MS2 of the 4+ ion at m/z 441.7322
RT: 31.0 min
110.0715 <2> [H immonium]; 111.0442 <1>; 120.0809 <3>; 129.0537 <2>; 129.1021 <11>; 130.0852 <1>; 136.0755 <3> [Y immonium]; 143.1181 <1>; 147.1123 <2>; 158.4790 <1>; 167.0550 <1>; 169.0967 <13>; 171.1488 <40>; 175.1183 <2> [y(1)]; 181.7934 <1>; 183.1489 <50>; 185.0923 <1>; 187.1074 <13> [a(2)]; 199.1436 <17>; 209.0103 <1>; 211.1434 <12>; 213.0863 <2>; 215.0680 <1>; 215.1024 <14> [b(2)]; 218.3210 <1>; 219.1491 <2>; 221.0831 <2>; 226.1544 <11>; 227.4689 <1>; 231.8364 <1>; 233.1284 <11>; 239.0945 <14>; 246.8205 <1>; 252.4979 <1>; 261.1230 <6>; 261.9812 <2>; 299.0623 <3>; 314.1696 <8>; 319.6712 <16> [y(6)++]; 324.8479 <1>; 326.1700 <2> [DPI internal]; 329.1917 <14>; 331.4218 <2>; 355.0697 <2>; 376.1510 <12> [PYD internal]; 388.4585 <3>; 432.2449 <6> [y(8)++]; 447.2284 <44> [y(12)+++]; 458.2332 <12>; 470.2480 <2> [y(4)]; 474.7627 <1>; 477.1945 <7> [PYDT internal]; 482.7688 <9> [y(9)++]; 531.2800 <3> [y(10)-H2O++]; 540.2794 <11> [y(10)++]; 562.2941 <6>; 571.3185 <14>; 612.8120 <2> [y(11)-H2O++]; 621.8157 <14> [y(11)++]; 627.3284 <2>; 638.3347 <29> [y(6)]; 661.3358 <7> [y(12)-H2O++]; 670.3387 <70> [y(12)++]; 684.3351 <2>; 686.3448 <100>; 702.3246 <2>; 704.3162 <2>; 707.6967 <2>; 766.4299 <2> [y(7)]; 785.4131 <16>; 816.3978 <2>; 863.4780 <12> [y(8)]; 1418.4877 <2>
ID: VDPIPYDTPKPAGHTR
Estimated confidence: 0.99
Modified residues: none; Chemical formula: C79H122N22O24; Calculated mass: 1762.9002 Da; Error: -0.3 ppm; Matched intensity: 41%; Bond coverage: 10 of 15; Protein match: Metallophosphoesterase MPPED2 (MPPED2, Q15777); Location: 44-59; Organism: Homo sapiens; Precursor neutral mass: 1762.900 Da; Order not shown by the fragments: V1-D2, P3-I4, P11-A12, G13-T15

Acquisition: The sample was sourced from Homo sapiens. The spectra were recorded with HCD fragmentation.